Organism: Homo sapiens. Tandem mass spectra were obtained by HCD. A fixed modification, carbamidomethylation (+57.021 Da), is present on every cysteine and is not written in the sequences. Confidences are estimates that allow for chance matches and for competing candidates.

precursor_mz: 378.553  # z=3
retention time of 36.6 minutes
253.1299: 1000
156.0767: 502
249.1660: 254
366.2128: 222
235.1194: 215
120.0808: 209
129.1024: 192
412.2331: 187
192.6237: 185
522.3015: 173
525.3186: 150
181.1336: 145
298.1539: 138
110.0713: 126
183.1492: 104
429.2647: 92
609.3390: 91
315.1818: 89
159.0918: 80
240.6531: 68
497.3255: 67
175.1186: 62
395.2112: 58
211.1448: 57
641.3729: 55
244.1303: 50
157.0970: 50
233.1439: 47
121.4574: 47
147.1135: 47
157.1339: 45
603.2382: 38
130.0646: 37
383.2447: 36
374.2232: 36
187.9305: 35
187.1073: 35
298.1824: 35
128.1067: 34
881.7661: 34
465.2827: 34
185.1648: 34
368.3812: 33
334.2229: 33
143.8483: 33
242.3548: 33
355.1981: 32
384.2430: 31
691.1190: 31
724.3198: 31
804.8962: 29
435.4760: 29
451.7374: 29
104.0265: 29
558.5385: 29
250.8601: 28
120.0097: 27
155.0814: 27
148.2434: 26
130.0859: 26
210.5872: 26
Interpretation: KWPISGVLPH
Confidence: 0.99
Modified residues: none | Formula: C55H84N14O12 | Share of listed intensity explained: 64% | Order not fixed by the main ion series: K1-W2
Interpreted peaks: imm H = 110.0713, int(GV-CO) = 129.1024, y1 = 156.0767, int(GV) = 157.0970, imm W = 159.0918, int(PI-CO) = 183.1492, int(PI) = 211.1448, y4++ = 233.1439, y2-H2O = 235.1194, int(SGV) = 244.1303, y2 = 253.1299, b2-NH3 = 298.1539, b2 = 315.1818, int(PISG) = 355.1981, y3 = 366.2128, a3 = 384.2430, b3-NH3 = 395.2112, b3 = 412.2331, y4 = 465.2827, a4 = 497.3255, y5 = 522.3015, b4 = 525.3186, y6 = 609.3390